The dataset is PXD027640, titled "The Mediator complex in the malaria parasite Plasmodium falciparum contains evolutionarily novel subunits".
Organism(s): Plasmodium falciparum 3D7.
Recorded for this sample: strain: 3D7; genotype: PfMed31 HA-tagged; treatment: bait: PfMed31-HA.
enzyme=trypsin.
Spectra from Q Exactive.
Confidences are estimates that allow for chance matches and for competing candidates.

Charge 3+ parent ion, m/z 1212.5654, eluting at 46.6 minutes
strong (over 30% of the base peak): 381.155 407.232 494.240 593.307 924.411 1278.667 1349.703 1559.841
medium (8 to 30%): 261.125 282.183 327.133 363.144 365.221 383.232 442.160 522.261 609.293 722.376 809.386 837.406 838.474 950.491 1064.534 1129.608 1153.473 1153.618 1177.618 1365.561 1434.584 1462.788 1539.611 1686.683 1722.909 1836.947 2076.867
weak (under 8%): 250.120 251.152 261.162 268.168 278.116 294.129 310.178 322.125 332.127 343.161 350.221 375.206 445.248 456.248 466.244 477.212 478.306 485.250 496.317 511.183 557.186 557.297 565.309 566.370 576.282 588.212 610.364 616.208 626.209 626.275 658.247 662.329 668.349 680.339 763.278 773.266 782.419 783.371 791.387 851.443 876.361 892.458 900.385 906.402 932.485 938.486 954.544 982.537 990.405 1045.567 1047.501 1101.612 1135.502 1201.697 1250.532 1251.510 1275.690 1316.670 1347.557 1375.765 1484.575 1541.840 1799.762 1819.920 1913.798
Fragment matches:
m/z 250.120: int. NY-CO
m/z 251.152: int. HL
m/z 261.125: int. YP
m/z 261.162: int. FI
m/z 278.116: int. NY
m/z 282.183: int. PLA
m/z 294.129: int. C(pam)F-CO
m/z 310.178: y2
m/z 322.125: int. C(pam)F
m/z 327.133: int. DPN
m/z 343.161: int. NLD
m/z 350.221: int. HLV
m/z 363.144: b3-H2O
m/z 375.206: int. FIN
m/z 381.155: b3
m/z 383.232: int. PLAT
m/z 407.232: y3
m/z 442.160: int. DPND
m/z 445.248: int. YPLA
m/z 456.248: int. INLD
m/z 466.244: a4
m/z 477.212: b4-NH3
m/z 494.240: b4
m/z 496.317: int. PLATI
m/z 522.261: y4
m/z 565.309: a5
m/z 576.282: b5-NH3
m/z 593.307: b5
m/z 609.293: y5
m/z 610.364: int. PLATIN
m/z 616.208: int. PNDDC(pam)
m/z 662.329: b6-H2O
m/z 680.339: b6
m/z 722.376: y6
m/z 763.278: int. PNDDC(pam)F
m/z 809.386: b7
m/z 837.406: y7
m/z 900.385: b15^2
m/z 906.402: b8-H2O
m/z 924.411: b8
m/z 932.485: y8-H2O
m/z 950.491: y8
m/z 1047.501: y9-NH3
m/z 1064.534: y9
m/z 1135.502: b10
m/z 1177.618: y10
m/z 1250.532: b11
m/z 1278.667: y11
m/z 1347.557: b12-H2O
m/z 1349.703: y12
m/z 1365.561: b12
m/z 1462.788: y13
m/z 1539.611: b13
m/z 1541.840: y14-H2O
m/z 1559.841: y14
m/z 1686.683: b14
m/z 1722.909: y15
m/z 1799.762: b15
m/z 1819.920: y16-NH3
m/z 1836.947: y16
m/z 1913.798: b16
m/z 2076.867: b17
Shortlist: {"NEHLVSEDPNDDC(pam)FINYPLATINLDISDPYK": 0.90}
Mods: propionamide on C13
Formula: C160H239N39O56S
Calculated monoisotopic mass: 3634.6774 Da
Share of listed intensity explained: 79%
Bond coverage: 26 of 30
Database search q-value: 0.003
Organism: Plasmodium falciparum